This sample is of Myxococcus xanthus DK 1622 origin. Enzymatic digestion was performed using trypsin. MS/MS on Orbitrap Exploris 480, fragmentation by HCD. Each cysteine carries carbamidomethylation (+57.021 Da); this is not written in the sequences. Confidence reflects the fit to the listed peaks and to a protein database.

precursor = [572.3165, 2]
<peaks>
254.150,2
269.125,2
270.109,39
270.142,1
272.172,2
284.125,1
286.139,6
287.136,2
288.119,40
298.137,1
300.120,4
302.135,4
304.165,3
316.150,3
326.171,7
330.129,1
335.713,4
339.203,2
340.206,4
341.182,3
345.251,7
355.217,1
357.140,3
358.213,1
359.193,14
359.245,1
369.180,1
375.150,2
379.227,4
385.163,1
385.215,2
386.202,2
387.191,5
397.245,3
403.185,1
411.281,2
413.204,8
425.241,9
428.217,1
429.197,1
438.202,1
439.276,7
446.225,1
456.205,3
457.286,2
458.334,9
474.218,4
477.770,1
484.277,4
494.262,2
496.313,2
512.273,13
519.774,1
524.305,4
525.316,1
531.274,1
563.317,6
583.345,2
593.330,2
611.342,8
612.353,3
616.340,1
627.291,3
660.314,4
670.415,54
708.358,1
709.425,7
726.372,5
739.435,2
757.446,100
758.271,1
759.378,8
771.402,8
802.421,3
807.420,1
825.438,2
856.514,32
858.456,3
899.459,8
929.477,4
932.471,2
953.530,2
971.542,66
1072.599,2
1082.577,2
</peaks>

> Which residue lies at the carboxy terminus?
Lysine, symbol K.

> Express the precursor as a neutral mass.
(m/z − 1.00728) × 2 = 1142.618 Da.

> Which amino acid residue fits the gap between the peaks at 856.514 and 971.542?
The residue matching the gap of 115.028 is aspartate (D), residue mass 115.027.

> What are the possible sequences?
ATDVSPDLVVK [99%]

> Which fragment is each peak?
270.109: b3-H2O
284.125: int DVS-H2O
288.119: b3
300.120: int SPD
302.135: int DVS
316.150: int TDV
326.171: int PDL
335.713: y6^2
345.251: y3
359.193: a4
369.180: b4-H2O
379.227: y7^2
387.191: b4
403.185: int TDVS
413.204: int SPDL
425.241: int PDLV
446.225: a5
456.205: b5-H2O
458.334: y4
474.218: b5
524.305: int PDLVV
563.317: parent-H2O^2
670.415: y6
739.435: y7-H2O
757.446: y7
856.514: y8
953.530: y9-H2O
971.542: y9
1072.599: y10
Further peaks fit a co-eluting peptide: DVAVVEQMPR (2+, m/z 572.29): y2 272.172, b3 286.139, b5 484.277, y4 531.274, y5 660.314, y6 759.378, y7 858.456